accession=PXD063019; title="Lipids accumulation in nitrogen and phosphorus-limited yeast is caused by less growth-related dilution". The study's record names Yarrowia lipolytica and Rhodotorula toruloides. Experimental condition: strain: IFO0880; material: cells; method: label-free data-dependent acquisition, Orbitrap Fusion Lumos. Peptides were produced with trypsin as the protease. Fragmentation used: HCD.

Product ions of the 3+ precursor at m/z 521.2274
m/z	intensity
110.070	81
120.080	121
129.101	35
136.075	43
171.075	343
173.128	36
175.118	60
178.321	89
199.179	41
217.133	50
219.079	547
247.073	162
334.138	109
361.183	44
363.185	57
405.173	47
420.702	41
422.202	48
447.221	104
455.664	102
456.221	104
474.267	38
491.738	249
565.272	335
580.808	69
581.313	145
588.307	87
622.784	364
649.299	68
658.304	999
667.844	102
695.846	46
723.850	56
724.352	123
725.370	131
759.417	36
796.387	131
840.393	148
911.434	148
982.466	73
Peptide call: DMADFAADHNLGER
How sure: 0.99
PTMs: none
Chemical formula: C64H96N20O24S
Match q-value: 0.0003
Neutral mass: 1560.660 Da
Fragment annotation: y1 at 175.118, y3 at 361.183, y4 at 474.267, y5 at 588.307, y6 at 725.370, y6^2 at 363.185, y7 at 840.393, y7^2 at 420.702, y8 at 911.434, y8^2 at 456.221, y9 at 982.466, y9^2 at 491.738, y10^2 at 565.272, y11^2 at 622.784, y12^2 at 658.304, b2 at 247.073, y8-18^2 at 447.221, y12-18^2 at 649.299, a2 at 219.079, int. ADF at 334.138, int. ADFA at 405.173, H immonium at 110.070, F immonium at 120.080